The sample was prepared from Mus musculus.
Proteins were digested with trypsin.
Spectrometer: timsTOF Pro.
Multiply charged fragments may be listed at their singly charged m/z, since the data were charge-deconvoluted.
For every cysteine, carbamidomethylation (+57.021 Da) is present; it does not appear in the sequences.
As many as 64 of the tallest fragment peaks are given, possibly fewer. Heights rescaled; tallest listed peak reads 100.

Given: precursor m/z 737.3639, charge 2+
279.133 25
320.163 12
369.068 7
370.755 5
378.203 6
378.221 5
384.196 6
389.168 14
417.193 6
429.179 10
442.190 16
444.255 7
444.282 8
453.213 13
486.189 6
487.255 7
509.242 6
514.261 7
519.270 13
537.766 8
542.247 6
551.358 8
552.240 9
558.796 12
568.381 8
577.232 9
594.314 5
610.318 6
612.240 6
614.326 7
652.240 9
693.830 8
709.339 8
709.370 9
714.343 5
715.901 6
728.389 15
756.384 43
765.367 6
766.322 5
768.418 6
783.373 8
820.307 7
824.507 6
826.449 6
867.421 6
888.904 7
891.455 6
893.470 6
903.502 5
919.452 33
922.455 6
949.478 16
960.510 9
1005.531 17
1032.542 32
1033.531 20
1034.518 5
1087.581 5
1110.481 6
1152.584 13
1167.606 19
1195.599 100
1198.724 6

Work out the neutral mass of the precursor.
1472.713 Da, calculated as (m/z − 1.00728) × 2.

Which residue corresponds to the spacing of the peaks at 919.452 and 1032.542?
That is a gap of 113.090, so it matches leucine or isoleucine (L/I) (residue mass 113.084).

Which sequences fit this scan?
RLEDLEYLYPY 0.99

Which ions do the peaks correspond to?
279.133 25 y2
320.163 12 ?
369.068 7 ?
370.755 5 ?
378.203 6 ?
378.221 5 ?
384.196 6 ?
389.168 14 ?
417.193 6 ?
429.179 10 ?
442.190 16 y3
444.255 7 ?
444.282 8 ?
453.213 13 ?
486.189 6 ?
487.255 7 ?
509.242 6 ?
514.261 7 b4
519.270 13 ?
537.766 8 ?
542.247 6 ?
551.358 8 ?
552.240 9 ?
558.796 12 ?
568.381 8 ?
577.232 9 ?
594.314 5 ?
610.318 6 b5-NH3
612.240 6 ?
614.326 7 ?
652.240 9 ?
693.830 8 ?
709.339 8 ?
709.370 9 ?
714.343 5 ?
715.901 6 ?
728.389 15 a6
756.384 43 b6
765.367 6 ?
766.322 5 ?
768.418 6 ?
783.373 8 ?
820.307 7 ?
824.507 6 ?
826.449 6 ?
867.421 6 ?
888.904 7 ?
891.455 6 a7
893.470 6 ?
903.502 5 ?
919.452 33 b7
922.455 6 ?
949.478 16 ?
960.510 9 ?
1005.531 17 ?
1032.542 32 b8
1033.531 20 ?
1034.518 5 ?
1087.581 5 ?
1110.481 6 ?
1152.584 13 ?
1167.606 19 a9
1195.599 100 b9
1198.724 6 ?

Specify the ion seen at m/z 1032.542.
m/z 1032.542 is identified as b8, representing the first 8 residues (RLEDLEYL), charge 1+.

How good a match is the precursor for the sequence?
Referenced to the computed m/z of 737.3666, the error is -3.7 ppm.

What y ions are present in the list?
y2 and y3.

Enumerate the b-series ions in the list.
b4, b6, b7, b8 and b9.